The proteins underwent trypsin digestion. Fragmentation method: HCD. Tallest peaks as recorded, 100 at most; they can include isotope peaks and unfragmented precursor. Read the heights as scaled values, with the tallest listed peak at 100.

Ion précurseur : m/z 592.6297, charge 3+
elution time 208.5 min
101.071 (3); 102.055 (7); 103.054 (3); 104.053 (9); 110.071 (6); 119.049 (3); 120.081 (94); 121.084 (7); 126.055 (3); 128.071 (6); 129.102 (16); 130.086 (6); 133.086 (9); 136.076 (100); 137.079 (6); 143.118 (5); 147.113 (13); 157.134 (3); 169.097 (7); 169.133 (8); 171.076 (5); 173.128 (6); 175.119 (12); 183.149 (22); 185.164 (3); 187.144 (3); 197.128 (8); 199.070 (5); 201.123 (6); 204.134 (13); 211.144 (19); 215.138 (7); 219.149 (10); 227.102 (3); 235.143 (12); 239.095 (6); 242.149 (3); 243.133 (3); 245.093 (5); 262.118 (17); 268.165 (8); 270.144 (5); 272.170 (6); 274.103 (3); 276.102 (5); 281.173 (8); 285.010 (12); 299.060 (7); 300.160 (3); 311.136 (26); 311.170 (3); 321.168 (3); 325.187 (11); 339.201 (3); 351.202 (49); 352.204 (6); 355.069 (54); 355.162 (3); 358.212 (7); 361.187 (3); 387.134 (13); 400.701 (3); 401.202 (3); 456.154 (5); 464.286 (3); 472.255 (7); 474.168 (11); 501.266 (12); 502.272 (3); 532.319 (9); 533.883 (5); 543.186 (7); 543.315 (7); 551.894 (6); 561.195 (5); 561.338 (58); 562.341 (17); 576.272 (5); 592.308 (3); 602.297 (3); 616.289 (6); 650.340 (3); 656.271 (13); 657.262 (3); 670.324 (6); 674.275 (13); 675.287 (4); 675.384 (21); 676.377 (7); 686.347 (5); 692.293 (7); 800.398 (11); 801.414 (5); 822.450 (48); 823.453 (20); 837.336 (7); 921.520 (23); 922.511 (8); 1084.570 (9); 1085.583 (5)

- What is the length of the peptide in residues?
  Residues: 16.

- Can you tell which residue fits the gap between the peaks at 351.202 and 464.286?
  The gap equals 113.084 and corresponds to leucine or isoleucine (L/I), which has a residue mass of 113.084.

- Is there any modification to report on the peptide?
  No.

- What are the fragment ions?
  147.113 (y1 +K); 204.134 (y2 +G); 351.202 (y3 +F); 464.286 (y4 +I); 561.338 (y5 +P); 281.173 (y5^2); 675.384 (y6 +N); 822.450 (y7 +F); 921.520 (y8 +V); 274.103 (b3 +ESG); 692.293 (b7); 129.102 (y1-H2O); 130.086 (y1-NH3); 199.070 (b2-H2O); 387.134 (b4-H2O); 474.168 (b5-H2O); 561.195 (b6-H2O); 674.275 (b7-H2O); 837.336 (b8-H2O); 102.055 (a1); 173.128 (internal SL-CO); 183.149 (internal PI-CO); 201.123 (internal SL); 211.144 (internal PI); 262.118 (internal FN); 276.102 (internal SGM); 325.187 (internal NPI); 358.212 (internal PIF); 361.187 (internal VFN); 472.255 (internal FNPI); 104.053 (immonium M); 120.081 (immonium F); 136.076 (immonium Y); 121.084 (immonium F+i); 137.079 (immonium Y+i); 352.204 (y3+i); 562.341 (y5+i); 823.453 (y7+i)

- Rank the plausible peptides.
  ESGMSSLYVFNPIFGK
Conf.: 99%

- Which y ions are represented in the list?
  y1, y2, y3, y4, y5, y6, y7 and y8.

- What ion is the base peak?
  It is immonium Y at m/z 136.076: the immonium ion of tyrosine.

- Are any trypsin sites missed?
  It has none.

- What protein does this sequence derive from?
  ER membrane protein complex subunit 1 (EMC1, Q8N766), residues 595 to 610.